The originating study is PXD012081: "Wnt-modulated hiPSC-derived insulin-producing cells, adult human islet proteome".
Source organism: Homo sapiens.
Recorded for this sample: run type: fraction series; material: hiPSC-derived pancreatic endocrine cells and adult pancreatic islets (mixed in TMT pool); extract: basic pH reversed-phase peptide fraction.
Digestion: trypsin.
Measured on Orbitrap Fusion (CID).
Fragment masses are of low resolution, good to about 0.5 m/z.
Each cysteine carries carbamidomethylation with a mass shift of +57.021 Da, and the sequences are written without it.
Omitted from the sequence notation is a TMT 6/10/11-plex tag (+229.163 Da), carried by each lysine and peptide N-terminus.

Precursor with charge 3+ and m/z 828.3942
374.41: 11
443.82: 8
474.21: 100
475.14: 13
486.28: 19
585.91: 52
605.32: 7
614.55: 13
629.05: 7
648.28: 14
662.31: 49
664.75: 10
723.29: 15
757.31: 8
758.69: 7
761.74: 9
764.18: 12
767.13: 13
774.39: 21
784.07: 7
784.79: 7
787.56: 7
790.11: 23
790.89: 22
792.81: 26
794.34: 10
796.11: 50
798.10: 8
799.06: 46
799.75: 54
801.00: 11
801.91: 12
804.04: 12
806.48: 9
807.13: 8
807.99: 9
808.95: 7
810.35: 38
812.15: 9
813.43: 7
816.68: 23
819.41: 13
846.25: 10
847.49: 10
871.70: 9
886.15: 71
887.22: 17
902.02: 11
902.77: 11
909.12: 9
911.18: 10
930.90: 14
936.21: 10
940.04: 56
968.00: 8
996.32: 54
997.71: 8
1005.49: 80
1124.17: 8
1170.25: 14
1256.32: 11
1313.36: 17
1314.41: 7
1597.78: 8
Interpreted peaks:
y4 474.21
b20++ 1005.49
b8 886.15
b19++ 940.04
y16++ 799.75
b20-H2O++ 996.32
y11++ 585.91
y6 662.31
y7 790.11
b13 1313.36
b8 13C 887.22
b19-H2O++ 930.90
b13-H2O++ 648.28
y11 1170.25
b7-H2O 767.13
y12++ 614.55
y4 13C 475.14
b12 1256.32
y13++ 664.75
b18++ 911.18
a7 757.31
b13 13C 1314.41
b12++ 629.05
Best candidate: GSP[Oxidation]GPSGTPGDTGPP[Oxidation]GLQGMP[Oxidation]GER (prob. 35%)
Measured neutral mass: 2482.161 Da